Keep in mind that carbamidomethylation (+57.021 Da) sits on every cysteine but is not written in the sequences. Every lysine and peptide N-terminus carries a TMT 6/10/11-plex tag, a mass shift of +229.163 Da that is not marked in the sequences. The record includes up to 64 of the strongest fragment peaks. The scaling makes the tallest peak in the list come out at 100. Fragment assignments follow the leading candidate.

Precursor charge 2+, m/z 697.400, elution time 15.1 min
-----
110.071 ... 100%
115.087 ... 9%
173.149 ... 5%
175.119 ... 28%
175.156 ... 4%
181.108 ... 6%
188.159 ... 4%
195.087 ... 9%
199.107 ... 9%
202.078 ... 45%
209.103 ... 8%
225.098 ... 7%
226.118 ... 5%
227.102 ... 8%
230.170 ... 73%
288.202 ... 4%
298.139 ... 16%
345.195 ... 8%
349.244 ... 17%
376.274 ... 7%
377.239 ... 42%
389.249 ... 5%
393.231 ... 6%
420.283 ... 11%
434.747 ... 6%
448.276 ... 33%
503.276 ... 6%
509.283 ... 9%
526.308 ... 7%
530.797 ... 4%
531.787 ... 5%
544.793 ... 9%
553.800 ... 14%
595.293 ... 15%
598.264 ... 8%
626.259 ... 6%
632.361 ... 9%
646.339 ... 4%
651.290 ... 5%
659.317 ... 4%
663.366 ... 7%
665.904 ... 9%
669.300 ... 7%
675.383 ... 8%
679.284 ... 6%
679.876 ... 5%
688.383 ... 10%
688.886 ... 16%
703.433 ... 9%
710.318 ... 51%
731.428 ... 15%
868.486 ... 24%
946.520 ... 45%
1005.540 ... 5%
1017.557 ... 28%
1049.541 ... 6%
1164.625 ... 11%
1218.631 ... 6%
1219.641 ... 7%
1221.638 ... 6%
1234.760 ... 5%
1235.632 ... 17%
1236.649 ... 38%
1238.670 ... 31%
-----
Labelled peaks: 175.12 y1, 288.20 y2, 389.25 y3, 526.31 y4, 663.37 y5, 946.52 y8, 1017.56 y9, 509.28 y9^2+, 377.24 b1, 448.28 b2, 632.36 b4, 731.43 b5, 868.49 b6, 434.75 b6^2+, 1005.54 b7, 503.28 b7^2+, 553.80 b8^2+, 646.34 y5-NH3, 544.79 b8-H2O^2+, 349.24 a1, 420.28 a2, 703.43 a5, 688.89 precursor-NH3^2+, 110.07 Imm-H, 230.17 intact tag
Candidate sequences:
1) FAPSVHHTIR (0.99)
Molecular formula: C61[13C]4H101N18[15N]O15 | Calculated monoisotopic mass: 1392.7829 Da | Protein: M42 family peptidase (EU348_21195, A0A411DT69) | Position in protein: 264-273 | Measured neutral mass: 1392.785 Da | Termini: one end was not made by the enzyme | Stretches of unproven order: P3-S4

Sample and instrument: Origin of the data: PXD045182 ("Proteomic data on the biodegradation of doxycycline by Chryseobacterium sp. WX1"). Taxon: Chryseobacterium sp. P567. Recorded for this sample: strain: WX1; material: cells; time: 24 h; medium: doxycycline degradation medium. Proteins were cut into peptides with trypsin. The instrument was Orbitrap Exploris 480, and the fragmentation method was HCD.